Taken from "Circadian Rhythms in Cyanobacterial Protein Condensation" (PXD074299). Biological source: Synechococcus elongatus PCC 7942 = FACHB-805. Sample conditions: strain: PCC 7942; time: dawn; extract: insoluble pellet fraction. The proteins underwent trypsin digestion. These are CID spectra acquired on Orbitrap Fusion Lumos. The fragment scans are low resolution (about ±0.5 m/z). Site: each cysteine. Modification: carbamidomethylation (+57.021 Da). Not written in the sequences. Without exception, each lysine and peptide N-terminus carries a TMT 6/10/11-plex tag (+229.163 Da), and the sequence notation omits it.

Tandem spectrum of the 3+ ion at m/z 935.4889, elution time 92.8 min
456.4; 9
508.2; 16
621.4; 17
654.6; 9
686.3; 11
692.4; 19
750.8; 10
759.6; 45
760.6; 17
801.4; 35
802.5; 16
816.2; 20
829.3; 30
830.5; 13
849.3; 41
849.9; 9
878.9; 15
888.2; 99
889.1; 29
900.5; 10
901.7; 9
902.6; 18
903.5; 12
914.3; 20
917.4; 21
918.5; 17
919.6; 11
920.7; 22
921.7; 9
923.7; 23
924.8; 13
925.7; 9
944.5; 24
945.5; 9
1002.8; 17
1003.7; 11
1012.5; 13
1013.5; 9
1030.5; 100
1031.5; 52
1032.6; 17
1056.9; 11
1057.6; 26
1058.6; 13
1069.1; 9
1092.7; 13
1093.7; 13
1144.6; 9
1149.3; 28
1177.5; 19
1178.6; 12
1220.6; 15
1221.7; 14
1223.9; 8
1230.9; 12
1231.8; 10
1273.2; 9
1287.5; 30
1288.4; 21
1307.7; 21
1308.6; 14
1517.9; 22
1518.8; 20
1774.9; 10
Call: LITEDTQPCPLSYLDHALYLGR
Confidence in the match: 0.99
Alternatives: n/a
Modified residues: only the fixed ones; Formula: C123[13C]4H199N30[15N]O38S; Error: +1.1 ppm; Bond coverage: 15 of 21; Order not fixed by the main ion series: L1-I2, T3-E4, P8-C9, P10-L11, L20-R22
Explained peaks: b2 456.4 | y4 508.2 | y5 621.4 | y11^2 654.6 | b4 686.3 | y6 692.4 | y13^2 759.6 | b5 801.4 | b5 13C 802.5 | y7 829.3 | y7 13C 830.5 | y15-H2O^2 878.9 | y15^2 888.2 | b6 902.6 | b6 13C 903.5 | y8 944.5 | y8 13C 945.5 | y17^2 1002.8 | b7-H2O 1012.5 | b7 1030.5 | b7 13C 1031.5 | b16^2 1056.9 | y9 1057.6 | y9 13C 1058.6 | b17^2 1092.7 | b18^2 1149.3 | y10 1220.6 | y10 13C 1221.7 | b19^2 1230.9 | b20^2 or b9 1287.5 | y11 1307.7 | y11 13C 1308.6 | y13 1517.9 | y13 13C 1518.8 | y15 1774.9